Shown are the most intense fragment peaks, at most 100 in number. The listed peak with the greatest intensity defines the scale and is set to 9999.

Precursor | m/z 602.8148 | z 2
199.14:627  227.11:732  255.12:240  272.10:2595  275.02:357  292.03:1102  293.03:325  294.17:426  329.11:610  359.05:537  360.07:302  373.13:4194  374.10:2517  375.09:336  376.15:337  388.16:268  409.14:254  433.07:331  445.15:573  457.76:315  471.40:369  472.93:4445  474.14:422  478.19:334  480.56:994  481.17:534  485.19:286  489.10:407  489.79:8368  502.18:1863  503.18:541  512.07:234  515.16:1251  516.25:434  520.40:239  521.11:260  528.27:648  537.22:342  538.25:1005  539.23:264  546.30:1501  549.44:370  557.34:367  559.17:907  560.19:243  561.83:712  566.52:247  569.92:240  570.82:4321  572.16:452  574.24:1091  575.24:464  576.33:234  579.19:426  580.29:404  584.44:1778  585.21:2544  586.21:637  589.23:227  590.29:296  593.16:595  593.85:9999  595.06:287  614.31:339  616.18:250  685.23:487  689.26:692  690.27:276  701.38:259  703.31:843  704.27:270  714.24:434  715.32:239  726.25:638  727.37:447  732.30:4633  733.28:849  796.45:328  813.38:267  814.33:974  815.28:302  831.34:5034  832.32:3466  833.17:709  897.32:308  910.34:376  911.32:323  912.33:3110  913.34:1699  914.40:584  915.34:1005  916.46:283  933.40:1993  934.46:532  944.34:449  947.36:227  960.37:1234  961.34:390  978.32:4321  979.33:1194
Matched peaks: 272.10 y2 +PR; 373.13 y3 +T; 502.18 y4 +E; 732.30 y6 +ET; 831.34 y7 +V; 978.32 y8 +M[+15.9949]; 489.79 y8^2+; 546.30 y9^2+ +L; 227.11 b2 +LL; 374.10 b3 +M[+15.9949]; 703.31 b6 +VET; 933.40 b8 +ET; 485.19 y4-NH3; 585.21 y5-H2O; 714.24 y6-H2O; 813.38 y7-H2O; 960.37 y8-H2O; 685.23 b6-H2O; 915.34 b8-H2O; 199.14 a2; 574.24 a5; 814.33 b7-H2O or y7-NH3; 593.85 precursor-H2O^2+; 375.09 b3 M+1; 503.18 y4 M+1; 704.27 b6 M+1; 733.28 y6 M+1; 916.46 b8-H2O M+1; 934.46 b8 M+1; 979.33 y8 M+1
Possible sequences:
* LLM[+15.9949]VETETPR (99%)
Mods: oxidation on M3
Formula: C51H89N13O18S
Calculated monoisotopic mass: 1203.6169 Da
Error: -1.6 ppm
Explained intensity: 57%
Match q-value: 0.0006
Observed mass: 1203.615 Da
Order not fixed by the main ion series: E5-T6, P9-R10

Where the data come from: Conditions of this sample: run type: standard; material: synthetic tryptic peptide pool. Acquired on Orbitrap Fusion ETD with CID. Fragment tolerance: 0.5 m/z. No biological sample was used; the peptides were synthesised.